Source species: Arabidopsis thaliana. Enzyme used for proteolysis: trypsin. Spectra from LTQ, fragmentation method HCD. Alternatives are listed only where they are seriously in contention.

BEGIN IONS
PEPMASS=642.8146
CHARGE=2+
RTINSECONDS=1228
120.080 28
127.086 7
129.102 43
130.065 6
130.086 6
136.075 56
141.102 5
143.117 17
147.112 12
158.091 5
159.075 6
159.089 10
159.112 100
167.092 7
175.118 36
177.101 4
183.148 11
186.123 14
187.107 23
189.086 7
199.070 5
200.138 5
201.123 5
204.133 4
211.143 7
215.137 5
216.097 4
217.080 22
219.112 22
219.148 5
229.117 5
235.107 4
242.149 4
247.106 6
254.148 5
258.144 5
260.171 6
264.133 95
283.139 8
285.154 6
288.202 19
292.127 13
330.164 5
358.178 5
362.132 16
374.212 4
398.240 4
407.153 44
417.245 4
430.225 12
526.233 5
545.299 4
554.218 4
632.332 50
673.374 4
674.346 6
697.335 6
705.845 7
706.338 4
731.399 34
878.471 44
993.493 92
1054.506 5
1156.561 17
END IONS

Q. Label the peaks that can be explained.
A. 175.118 is y1 +R, 288.202 is y2 +I, 417.245 is y3 +E, 545.299 is y4 +Q, 632.332 is y5 +S, 731.399 is y6 +V, 878.471 is y7 +F, 993.493 is y8 +D, 1156.561 is y9 +Y, 292.127 is b2 +[Carbamidomethyl]-AY, 407.153 is b3 +D, 554.218 is b4 +F, 158.091 is y1-NH3, 264.133 is a2, 159.112 is int. VS-CO, 187.107 is int. VS, 216.097 is int. SQ, 120.080 is imm. F, 136.075 is imm. Y

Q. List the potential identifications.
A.
1. [Carbamidomethyl]-AYDFVSQEIR (confidence 85%)

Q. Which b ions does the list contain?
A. b2, b3 and b4.

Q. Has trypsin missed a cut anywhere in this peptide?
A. No missed cleavages.